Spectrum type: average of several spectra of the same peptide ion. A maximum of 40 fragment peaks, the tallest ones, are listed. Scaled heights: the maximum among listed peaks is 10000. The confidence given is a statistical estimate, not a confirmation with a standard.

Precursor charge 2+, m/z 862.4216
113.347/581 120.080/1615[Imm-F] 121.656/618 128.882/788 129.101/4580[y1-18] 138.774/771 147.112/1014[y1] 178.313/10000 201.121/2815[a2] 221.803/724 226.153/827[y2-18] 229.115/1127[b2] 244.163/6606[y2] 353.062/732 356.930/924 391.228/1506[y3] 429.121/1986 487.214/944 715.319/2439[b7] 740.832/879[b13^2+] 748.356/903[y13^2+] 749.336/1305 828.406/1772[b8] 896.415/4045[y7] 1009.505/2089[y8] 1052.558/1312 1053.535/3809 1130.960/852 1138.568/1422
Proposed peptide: DIGGDKELPYMNFPK (very high, 99%)
Modified residues: none
Elemental formula: C78H118N18O24S
Monoisotopic mass: 1722.8287 Da
Bond coverage: 6 of 14
Taxon: Escherichia coli
Residues whose order the peaks leave open: D1-I2, G3-E7, P9-N12

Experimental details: Sample species: Escherichia coli. Tandem mass spectra were obtained by HCD.